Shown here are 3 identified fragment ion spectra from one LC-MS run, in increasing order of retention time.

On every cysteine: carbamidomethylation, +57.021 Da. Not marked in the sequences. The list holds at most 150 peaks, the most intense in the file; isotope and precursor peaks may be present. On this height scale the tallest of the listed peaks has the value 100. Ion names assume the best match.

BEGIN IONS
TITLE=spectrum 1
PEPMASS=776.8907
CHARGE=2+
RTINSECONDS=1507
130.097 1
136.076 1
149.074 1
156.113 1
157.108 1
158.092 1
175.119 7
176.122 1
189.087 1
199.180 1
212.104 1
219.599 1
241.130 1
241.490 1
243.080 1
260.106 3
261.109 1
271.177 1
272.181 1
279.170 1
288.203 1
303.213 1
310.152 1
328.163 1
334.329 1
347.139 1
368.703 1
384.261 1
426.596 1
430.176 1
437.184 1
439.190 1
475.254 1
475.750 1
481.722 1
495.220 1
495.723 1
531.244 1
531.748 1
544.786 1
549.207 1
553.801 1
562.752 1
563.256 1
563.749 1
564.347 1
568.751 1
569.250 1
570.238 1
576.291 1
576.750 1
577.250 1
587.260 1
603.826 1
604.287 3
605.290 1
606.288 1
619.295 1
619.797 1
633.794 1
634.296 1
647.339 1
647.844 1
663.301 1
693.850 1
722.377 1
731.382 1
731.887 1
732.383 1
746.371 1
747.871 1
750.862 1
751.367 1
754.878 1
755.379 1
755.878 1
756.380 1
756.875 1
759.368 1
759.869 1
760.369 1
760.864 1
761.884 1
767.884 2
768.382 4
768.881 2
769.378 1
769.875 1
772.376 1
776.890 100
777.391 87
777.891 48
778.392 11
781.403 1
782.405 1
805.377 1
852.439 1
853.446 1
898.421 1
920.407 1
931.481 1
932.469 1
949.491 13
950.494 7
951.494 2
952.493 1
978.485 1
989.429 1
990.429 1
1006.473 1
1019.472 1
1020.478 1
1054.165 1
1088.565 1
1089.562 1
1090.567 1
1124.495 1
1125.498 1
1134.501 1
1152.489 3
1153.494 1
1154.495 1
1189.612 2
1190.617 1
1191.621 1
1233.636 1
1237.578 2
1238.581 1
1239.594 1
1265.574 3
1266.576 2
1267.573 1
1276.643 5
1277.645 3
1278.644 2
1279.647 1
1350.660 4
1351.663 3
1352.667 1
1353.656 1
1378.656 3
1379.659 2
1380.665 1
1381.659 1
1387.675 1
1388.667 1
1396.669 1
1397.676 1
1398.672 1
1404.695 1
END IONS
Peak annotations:
* 136.076 = immonium Y
* 157.108 = y1-H2O
* 158.092 = y1-NH3
* 175.119 = y1
* 176.122 = y1 isotope
* 189.087 = int. ST
* 243.080 = b2-NH3
* 260.106 = b2
* 261.109 = b2 isotope
* 271.177 = y2-NH3
* 272.181 = y2-NH3 isotope
* 288.203 = y2
* 347.139 = b3
* 384.261 = y3-NH3
* 430.176 = b4-H2O
* 437.184 = int. CYL
* 475.254 = y8²⁺
* 495.220 = b9²⁺
* 495.723 = b9²⁺ isotope
* 544.786 = y9-NH3²⁺
* 564.347 = y4
* 576.291 = a5
* 576.750 = b10²⁺
* 577.250 = b10²⁺ isotope
* 587.260 = b5-NH3
* 603.826 = y10²⁺
* 604.287 = b5
* 605.290 = b5 isotope
* 606.288 = b5 2nd isotope
* 647.339 = y11²⁺
* 647.844 = y11²⁺ isotope
* 767.884 = parent-H2O²⁺
* 768.382 = parent-NH3²⁺
* 768.881 = parent-NH3²⁺ isotope
* 769.378 = parent-NH3²⁺ 2nd isotope
* 769.875 = parent-NH3²⁺ 3rd isotope
* 772.376 = b7
* 776.890 = parent²⁺
* 777.391 = parent²⁺ isotope
* 777.891 = parent²⁺ 2nd isotope
* 778.392 = parent²⁺ 3rd isotope
* 781.403 = y6
* 782.405 = y6 isotope
* 852.439 = y7
* 853.446 = y7 isotope
* 932.469 = y8-NH3
* 949.491 = y8
* 950.494 = y8 isotope
* 951.494 = y8 2nd isotope
* 952.493 = y8 3rd isotope
* 989.429 = b9
* 990.429 = b9 isotope
* 1088.565 = y9-NH3
* 1089.562 = y9-NH3 isotope
* 1090.567 = y9-NH3 2nd isotope
* 1124.495 = a10
* 1125.498 = a10 isotope
* 1152.489 = b10
* 1153.494 = b10 isotope
* 1154.495 = b10 2nd isotope
* 1189.612 = y10-NH3
* 1190.617 = y10-NH3 isotope
* 1191.621 = y10-NH3 2nd isotope
* 1237.578 = a11
* 1238.581 = a11 isotope
* 1239.594 = a11 2nd isotope
* 1265.574 = b11
* 1266.576 = b11 isotope
* 1267.573 = b11 2nd isotope
* 1276.643 = y11-NH3
* 1277.645 = y11-NH3 isotope
* 1278.644 = y11-NH3 2nd isotope
* 1279.647 = y11-NH3 3rd isotope
* 1350.660 = a12
* 1351.663 = a12 isotope
* 1352.667 = a12 2nd isotope
* 1378.656 = b12
* 1379.659 = b12 isotope
* 1380.665 = b12 2nd isotope
* 1381.659 = b12 3rd isotope
* 1404.695 = y12-NH3
Peptide call: MQSTRPAGCYLIR, 99%
Mods: only the fixed ones | Share of listed intensity explained: 93% | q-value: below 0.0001

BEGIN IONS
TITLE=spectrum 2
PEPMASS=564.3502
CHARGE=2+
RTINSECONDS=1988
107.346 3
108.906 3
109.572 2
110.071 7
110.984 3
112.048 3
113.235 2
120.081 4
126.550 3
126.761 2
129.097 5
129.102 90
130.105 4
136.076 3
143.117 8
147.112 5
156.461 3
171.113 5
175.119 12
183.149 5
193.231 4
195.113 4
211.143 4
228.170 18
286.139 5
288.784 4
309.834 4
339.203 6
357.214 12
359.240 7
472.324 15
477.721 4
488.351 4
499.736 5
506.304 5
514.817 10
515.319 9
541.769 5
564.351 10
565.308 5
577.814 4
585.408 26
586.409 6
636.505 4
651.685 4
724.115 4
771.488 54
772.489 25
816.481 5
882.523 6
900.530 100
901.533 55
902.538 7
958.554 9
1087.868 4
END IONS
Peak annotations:
* 175.119 = y1
* 211.143 = b2-NH3
* 228.170 = b2
* 339.203 = b3-H2O
* 357.214 = b3
* 359.240 = y3
* 472.324 = y4
* 506.304 = y8-NH3²⁺
* 514.817 = y8²⁺
* 515.319 = y8²⁺ isotope
* 564.351 = parent²⁺
* 585.408 = y5
* 586.409 = y5 isotope
* 771.488 = y6
* 772.489 = y6 isotope
* 882.523 = y7-H2O
* 900.530 = y7
* 901.533 = y7 isotope
* 902.538 = y7 2nd isotope
Peptide call: VKEWIIAIR, 99%
Mods: none | Share of listed intensity explained: 62% | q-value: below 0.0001

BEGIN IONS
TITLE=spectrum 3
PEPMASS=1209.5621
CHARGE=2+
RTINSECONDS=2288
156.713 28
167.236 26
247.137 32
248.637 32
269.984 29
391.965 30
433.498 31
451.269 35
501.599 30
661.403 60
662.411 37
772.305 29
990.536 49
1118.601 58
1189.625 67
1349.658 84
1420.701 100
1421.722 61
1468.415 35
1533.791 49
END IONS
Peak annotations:
* 451.269 = y3
* 661.403 = y5
* 662.411 = y5 isotope
* 990.536 = y8
* 1118.601 = y9
* 1189.625 = y10
* 1349.658 = y11
* 1420.701 = y12
* 1533.791 = y13
Peptide call: NSFGGSGYDIACAQNNTPILYR, 90%
Mods: only the fixed ones | Share of listed intensity explained: 60% | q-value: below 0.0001

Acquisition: Source organism: Flavobacterium johnsoniae UW101. Proteins were proteolysed with trypsin. The measurements were made on Orbitrap Fusion Lumos.